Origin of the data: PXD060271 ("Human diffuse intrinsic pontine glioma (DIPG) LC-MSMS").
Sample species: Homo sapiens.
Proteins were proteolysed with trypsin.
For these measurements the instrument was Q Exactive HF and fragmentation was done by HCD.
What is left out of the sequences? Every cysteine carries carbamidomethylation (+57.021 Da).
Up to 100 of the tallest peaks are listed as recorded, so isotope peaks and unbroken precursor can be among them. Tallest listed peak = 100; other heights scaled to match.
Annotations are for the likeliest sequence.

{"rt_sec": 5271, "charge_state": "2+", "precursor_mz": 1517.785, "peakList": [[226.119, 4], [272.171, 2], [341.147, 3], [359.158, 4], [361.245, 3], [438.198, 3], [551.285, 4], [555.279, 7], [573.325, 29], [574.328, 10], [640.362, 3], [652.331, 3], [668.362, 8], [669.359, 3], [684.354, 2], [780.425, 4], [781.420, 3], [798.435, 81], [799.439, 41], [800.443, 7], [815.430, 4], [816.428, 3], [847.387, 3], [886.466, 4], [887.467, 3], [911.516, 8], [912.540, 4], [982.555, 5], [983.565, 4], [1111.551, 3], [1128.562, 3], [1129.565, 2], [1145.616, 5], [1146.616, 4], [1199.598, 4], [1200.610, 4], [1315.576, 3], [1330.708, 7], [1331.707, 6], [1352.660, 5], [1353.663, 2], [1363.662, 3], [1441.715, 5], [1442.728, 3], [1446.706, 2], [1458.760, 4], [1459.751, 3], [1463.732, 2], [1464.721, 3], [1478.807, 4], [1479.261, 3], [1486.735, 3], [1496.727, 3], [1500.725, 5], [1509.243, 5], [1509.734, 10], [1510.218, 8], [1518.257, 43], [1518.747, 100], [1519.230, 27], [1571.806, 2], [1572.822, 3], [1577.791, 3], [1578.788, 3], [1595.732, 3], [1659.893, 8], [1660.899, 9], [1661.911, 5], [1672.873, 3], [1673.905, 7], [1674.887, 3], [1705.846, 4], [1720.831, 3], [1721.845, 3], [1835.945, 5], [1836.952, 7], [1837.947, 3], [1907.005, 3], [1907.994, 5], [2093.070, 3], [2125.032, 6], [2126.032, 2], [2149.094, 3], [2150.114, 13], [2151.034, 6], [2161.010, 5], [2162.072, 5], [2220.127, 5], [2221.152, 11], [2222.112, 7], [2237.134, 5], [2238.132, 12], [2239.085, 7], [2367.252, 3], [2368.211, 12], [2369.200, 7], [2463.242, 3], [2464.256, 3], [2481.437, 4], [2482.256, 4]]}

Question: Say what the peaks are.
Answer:
361.245 y3
573.325 y5
798.435 y7
911.516 y8
982.555 y9
1145.616 y10
1330.708 y12
1458.760 y13
1672.873 y15
1835.945 y16
1907.005 y17
2149.094 y20
2220.127 y21
359.158 b4
555.279 b6
668.362 b7
815.430 b8
886.466 b9
1128.562 b12
1199.598 b13
1463.732 b15
2237.134 b22
684.354 y6-NH3
780.425 y7-H2O
1441.715 y13-NH3
2463.242 y23-NH3
341.147 b4-H2O
438.198 b5-H2O
1111.551 b12-NH3
1446.706 b15-NH3
226.119 internal PQ
551.285 internal PQPDL
652.331 internal PQPDLT
574.328 y5 iso1
799.439 y7 iso1
800.443 y7 iso2
816.428 b8 iso1
887.467 b9 iso1
983.565 y9 iso1
1129.565 b12 iso1
1146.616 y10 iso1
1200.610 b13 iso1
1331.707 y12 iso1
1442.728 y13-NH3 iso1
1459.751 y13 iso1
1836.952 y16 iso1
1837.947 y16 iso2
1907.994 y17 iso1
2238.132 b22 iso1
2464.256 y23-NH3 iso1

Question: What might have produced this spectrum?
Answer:
1. PSSSPVIFAGGQAYTIQGQYAIPQPDLTK, 99%

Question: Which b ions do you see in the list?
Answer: b4, b6, b7, b8, b9, b12, b13, b15 and b22.